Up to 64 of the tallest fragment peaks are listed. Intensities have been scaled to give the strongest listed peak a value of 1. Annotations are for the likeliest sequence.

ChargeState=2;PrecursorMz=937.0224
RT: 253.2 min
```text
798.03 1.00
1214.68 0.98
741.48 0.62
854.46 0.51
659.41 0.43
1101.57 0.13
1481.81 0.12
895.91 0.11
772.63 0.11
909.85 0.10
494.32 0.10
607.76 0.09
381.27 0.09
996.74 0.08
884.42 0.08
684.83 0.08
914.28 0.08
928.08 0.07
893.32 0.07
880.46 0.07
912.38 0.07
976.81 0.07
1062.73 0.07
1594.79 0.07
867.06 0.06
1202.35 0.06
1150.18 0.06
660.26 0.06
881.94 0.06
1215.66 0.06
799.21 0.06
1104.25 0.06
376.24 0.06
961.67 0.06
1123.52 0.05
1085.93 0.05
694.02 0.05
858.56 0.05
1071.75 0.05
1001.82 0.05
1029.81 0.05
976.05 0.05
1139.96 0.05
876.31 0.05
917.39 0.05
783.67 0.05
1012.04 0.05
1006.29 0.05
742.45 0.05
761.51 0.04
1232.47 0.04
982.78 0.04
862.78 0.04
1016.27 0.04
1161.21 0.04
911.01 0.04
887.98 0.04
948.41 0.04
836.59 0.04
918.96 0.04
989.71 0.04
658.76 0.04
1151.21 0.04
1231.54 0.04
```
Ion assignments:
y(6)	659.41
y(7)	772.63
b(6)	884.42
b(8)	1101.57
b(9)	1214.68
b(12)	1481.81
b(13)	1594.79
prec-H2O++	928.08
y(6) isotope	660.26
Putative peptide: [TMT6plex]-AIVQDQGC[Carbamidomethyl]LPGLILF - fairly confident
Molecular formula: C83[13C]4H142N19[15N]O23S
Monoisotopic mass: 1872.0382 Da
Precursor error: -4.2 ppm
Backbone bonds with an ion: 5 of 14
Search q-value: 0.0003
From protein: Armadillo repeat-containing protein 1 (Armc1, A0A9K3Y717)
Location: 33-47
Residues the ladder does not order: A1-Q6, G7-C8, P10-L12, L14-F15

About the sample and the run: Organism(s): Rattus norvegicus. Sample details: strain: Han Wistar (RjHan:WI); time: 12 weeks on diet; diet: CDAA and CSAA animals mixed in one TMT plex. The proteins had been digested by trypsin. Acquisition details: instrument Orbitrap Fusion Lumos, fragmentation CID. Fragment masses are of low resolution, good to about 0.5 m/z.